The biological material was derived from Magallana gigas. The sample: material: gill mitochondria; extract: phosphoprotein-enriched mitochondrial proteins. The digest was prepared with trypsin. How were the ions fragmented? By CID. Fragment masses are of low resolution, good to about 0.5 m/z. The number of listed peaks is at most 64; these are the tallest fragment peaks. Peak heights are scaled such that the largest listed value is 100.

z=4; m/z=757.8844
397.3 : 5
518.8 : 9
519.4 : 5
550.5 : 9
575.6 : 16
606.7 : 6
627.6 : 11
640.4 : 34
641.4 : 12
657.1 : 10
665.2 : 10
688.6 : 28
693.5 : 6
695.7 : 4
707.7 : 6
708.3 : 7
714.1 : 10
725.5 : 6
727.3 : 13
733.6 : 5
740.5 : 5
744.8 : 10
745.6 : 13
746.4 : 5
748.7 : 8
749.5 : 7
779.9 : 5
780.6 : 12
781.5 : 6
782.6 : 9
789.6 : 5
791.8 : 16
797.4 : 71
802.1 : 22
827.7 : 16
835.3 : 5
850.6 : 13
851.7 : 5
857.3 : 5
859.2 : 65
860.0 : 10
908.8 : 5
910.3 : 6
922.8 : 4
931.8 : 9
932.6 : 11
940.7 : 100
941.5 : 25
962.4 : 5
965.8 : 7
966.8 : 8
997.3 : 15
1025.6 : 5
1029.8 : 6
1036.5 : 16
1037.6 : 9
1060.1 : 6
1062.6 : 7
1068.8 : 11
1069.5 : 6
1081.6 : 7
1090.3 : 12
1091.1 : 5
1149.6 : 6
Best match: [+57.0215]-KDPEIPLGELYNNIYIHPDPDYTVR
Match probability: 0.25
Other contenders: KD[+57.0215]PEIPLGELYNNIYIHPDPDYTVR (prob. 0.15); K[+57.0215]DPEIPLGELYNNIYIHPDPDYTVR (prob. 0.10); KDPE[+57.0215]IPLGELYNNIYIHPDPDYTVR (prob. 0.10)
These differ only in where the modification sits.
Precursor neutral mass: 3027.508 Da
Peak labels, assuming the first: 940.7 -> y_15++ | 797.4 -> y_20+++ | 859.2 -> y_14++ | 640.4 -> b_5 | 688.6 -> y_11++ | 802.1 -> y_13++ | 575.6 -> b_10++ | 1036.5 -> b_9 | 827.7 -> b_14++ | 997.3 -> y_16++ | 727.3 -> y_18+++ | 850.6 -> b_7 | 1090.3 -> y_18++ | 641.4 -> b_5 M+1 | 627.6 -> y_15+++ | 665.2 -> y_16+++ | 657.1 -> b_11++ | 714.1 -> b_12++ | 744.8 -> y_12++ | 550.5 -> y_9++ | 518.8 -> b_9++ | 1037.6 -> b_9 M+1 | 965.8 -> b_16++ | 1149.6 -> b_10 | 851.7 -> b_7 M+1 | 962.4 -> y_8